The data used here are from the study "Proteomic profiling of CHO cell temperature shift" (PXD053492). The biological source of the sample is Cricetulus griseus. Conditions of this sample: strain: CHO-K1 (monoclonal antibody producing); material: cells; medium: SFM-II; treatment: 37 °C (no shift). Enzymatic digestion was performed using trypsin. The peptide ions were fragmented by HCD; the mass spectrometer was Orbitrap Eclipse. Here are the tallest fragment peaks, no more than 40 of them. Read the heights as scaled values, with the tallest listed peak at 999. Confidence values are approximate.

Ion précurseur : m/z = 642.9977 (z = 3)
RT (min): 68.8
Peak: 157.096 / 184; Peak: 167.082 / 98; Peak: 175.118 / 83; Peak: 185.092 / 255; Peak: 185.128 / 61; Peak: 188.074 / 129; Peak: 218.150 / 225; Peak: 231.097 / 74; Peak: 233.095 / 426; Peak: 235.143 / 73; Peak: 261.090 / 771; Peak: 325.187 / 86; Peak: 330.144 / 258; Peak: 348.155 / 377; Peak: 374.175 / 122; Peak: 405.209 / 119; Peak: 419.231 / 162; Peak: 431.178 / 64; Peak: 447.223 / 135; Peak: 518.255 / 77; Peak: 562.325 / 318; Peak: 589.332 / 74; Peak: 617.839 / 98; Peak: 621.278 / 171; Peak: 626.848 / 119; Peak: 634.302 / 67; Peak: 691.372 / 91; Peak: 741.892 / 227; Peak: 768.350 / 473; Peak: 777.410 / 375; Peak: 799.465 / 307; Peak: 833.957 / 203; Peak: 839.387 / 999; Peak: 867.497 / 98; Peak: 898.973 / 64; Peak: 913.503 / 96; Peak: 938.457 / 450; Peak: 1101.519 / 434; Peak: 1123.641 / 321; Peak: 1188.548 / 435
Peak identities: 218.150 = y2; 589.332 = y5; 799.465 = y7; 913.503 = y8; 1123.641 = y10; 562.325 = y10^2; 626.848 = y11^2; 691.372 = y12^2; 741.892 = y13^2; 777.410 = y14^2; 833.957 = y15^2; 261.090 = b2; 374.175 = b3; 617.839 = y11-18^2; 233.095 = a2; 185.128 = IA internal; 231.097 = TE internal; 325.187 = PLN internal; 431.178 = ATEE internal
What it could be: {"MEIATEEPLNPIKQDAK": 0.99}
Mods: none; Molecular formula: C83H139N21O29S; Precursor error: -2.9 ppm; Matched intensity: 44%; Backbone bonds with an ion: 10 of 16; Protein: inorganic diphosphatase (LOC100756805, A0A8C2M1F1); Protein positions: 101-117; Protein's organism: Cricetulus griseus